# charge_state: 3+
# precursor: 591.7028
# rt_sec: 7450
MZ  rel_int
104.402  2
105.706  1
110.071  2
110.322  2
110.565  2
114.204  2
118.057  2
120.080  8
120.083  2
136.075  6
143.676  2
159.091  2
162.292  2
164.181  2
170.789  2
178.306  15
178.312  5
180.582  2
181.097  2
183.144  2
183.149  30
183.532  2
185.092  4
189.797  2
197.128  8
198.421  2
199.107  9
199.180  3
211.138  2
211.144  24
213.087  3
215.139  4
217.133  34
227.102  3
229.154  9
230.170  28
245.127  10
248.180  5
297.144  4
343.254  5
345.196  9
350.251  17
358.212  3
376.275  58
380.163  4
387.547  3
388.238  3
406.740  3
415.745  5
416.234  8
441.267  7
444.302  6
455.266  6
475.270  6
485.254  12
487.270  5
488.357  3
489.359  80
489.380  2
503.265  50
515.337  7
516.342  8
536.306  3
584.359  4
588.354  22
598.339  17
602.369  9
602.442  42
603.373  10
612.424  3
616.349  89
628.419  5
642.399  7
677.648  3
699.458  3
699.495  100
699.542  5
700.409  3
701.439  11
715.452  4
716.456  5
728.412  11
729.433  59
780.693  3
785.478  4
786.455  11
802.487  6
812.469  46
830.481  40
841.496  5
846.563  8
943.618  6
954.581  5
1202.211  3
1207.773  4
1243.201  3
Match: [+229.1629]-DASLLTPFPLLK[+229.1629]
Confidence: 0.99
Mods: a TMT 6/10/11-plex tag on the N-terminus and a TMT 6/10/11-plex tag on K12
Chemical formula: C79[13C]8H143N15[15N]2O21
Precursor error: +0.7 ppm
Matched intensity: 76%
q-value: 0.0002
Termini: one end was not made by the enzyme
Peak assignments:
120.080	immonium F
181.097	internal TP-H2O
183.149	internal PL-CO
197.128	internal LT-H2O
199.107	internal TP
211.144	internal PL
215.139	internal LT
217.133	internal PF-CO
230.170	intact tag
245.127	internal PF
345.196	b1
350.251	y4²⁺
358.212	internal FPL
376.275	y1
388.238	a2
416.234	b2
455.266	internal PFPL
475.270	a3
485.254	b3-H2O
489.359	y2
503.265	b3
588.354	a4
598.339	b4-H2O
602.442	y3
616.349	b4
699.495	y4
701.439	a5
729.433	b5
802.487	a6
812.469	b6-H2O
830.481	b6
846.563	y5
943.618	y6

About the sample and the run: The sample originates from Mus musculus. Gnotobiotic mice were colonized with a bacterial consortium, a fungal consortium, both, or kept germ-free to study how gut fungi change the host proteome. Jejunal tissue was analysed with TMT 6-plex labelling, with several samples mixed in each run. Sample details: material: jejunal tissue. Digestion was done with trypsin. Recorded with HCD fragmentation (instrument: Orbitrap Fusion Lumos).